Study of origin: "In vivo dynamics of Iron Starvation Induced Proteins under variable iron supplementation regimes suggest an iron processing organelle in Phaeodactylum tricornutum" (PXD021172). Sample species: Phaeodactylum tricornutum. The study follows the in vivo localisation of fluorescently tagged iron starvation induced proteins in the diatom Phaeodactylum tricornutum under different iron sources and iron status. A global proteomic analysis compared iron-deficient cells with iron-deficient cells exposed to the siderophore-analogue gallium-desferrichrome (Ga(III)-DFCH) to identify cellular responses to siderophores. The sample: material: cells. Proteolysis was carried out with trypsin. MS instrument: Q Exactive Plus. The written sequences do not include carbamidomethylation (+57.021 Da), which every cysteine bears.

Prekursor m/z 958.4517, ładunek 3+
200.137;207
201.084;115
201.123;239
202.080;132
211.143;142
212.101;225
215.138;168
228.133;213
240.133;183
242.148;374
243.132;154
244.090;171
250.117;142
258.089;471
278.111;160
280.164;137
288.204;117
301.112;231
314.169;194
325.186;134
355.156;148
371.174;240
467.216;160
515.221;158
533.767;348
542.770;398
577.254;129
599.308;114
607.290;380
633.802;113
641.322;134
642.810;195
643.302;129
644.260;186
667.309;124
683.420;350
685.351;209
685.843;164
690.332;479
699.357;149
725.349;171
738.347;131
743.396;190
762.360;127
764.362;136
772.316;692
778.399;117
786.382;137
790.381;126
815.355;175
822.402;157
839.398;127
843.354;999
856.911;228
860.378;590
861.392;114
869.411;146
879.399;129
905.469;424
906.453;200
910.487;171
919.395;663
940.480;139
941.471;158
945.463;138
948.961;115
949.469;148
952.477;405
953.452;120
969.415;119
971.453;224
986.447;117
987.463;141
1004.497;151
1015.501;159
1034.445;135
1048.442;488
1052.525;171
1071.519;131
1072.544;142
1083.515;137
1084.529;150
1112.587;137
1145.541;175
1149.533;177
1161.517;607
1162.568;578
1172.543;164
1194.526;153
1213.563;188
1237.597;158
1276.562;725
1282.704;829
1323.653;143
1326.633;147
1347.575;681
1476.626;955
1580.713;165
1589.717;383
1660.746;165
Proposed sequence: NREDEQAKLEAIEADLENDNSWQR [confident]
Precursor error: +3.8 ppm; Intensity explained: 47%; Species: Phaeodactylum tricornutum; Measured neutral mass: 2872.333 Da; Order taken from the database: N1-D4, N18-D19, S21-R24
Fragment assignments:
  690.33 y5+
  919.40 y7+
  1048.44 y8+
  1161.52 y9+
  1276.56 y10+
  1347.58 y11+
  1476.63 y12+
  1589.72 y13+
  1660.75 y14+
  515.22 b4+
  644.26 b5+
  772.32 b6+
  843.35 b7+
  971.45 b8+
  1084.53 b9+
  542.77 b9++
  1213.56 b10+
  607.29 b10++
  642.81 b11++
  699.36 b12++
  856.91 b15++
  1149.53 b20++
  953.45 b8-H2O+
  533.77 b9-H2O++
  633.80 b11-H2O++
  790.38 b14-H2O++
  1083.52 b19-H2O++
  815.36 a7+
  200.14 internal AK
  201.08 internal EA
  202.08 internal NS
  215.14 internal LE-CO
  243.13 internal LE
  244.09 internal EN
  314.17 internal LEA